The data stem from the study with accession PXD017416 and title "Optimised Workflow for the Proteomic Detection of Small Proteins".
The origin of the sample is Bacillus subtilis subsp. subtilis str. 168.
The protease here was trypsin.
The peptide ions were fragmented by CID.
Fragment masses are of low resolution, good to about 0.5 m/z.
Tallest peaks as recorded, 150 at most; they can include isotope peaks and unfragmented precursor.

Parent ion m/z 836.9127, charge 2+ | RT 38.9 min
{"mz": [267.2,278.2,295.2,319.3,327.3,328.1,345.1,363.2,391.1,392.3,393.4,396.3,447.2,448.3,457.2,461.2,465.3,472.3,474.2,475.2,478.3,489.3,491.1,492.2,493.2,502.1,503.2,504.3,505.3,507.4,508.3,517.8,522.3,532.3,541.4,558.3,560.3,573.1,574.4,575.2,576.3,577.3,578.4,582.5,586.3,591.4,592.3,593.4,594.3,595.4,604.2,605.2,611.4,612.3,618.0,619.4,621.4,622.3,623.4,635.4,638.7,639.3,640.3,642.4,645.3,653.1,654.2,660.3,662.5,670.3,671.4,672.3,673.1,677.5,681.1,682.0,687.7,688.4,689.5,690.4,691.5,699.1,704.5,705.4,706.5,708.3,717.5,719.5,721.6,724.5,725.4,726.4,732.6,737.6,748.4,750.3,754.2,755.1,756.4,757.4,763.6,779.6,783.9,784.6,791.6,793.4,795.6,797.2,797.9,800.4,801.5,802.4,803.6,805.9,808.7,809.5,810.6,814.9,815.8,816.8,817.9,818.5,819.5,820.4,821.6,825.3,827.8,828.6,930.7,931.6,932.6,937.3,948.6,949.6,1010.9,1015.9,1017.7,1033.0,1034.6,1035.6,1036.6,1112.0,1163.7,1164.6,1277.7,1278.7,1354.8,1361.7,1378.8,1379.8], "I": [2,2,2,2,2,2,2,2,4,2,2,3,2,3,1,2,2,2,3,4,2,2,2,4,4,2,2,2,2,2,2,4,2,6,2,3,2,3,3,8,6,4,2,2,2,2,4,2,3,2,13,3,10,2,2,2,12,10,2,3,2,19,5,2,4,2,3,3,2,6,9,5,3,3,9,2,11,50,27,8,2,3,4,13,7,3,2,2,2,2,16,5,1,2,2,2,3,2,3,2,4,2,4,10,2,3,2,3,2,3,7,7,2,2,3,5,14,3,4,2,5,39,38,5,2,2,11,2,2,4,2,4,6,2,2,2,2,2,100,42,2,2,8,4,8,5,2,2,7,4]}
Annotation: 448.3 [y4], 611.4 [y5], 725.4 [y6], 1034.6 [y9], 1163.7 [y10], 1277.7 [y11], 1378.8 [y12], 396.3 [b3], 639.3 [b5], 948.6 [b8], 594.3 [y5-NH3], 1361.7 [y12-NH3], 681.1 [y12-H2O 2+], 492.2 [b4-H2O], 493.2 [b4-NH3], 621.4 [b5-H2O], 818.5 [b7-NH3], 267.2 [a2], 827.8 [p-H2O 2+], 612.3 [y5 M+1], 640.3 [b5 M+1], 726.4 [y6 M+1], 949.6 [b8 M+1], 1035.6 [y9 M+1], 1164.6 [y10 M+1], 1278.7 [y11 M+1], 1379.8 [y12 M+1]
Peptide: FFTNEPVINYETAK, 0.99
Modifications: none
Formula: C78H113N17O24
Theoretical neutral mass: 1671.8144 Da
Explained intensity: 40%
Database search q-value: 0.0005
Cleavage: one end was not made by the enzyme
Residues whose order the peaks leave open: P6-I8, E11-K14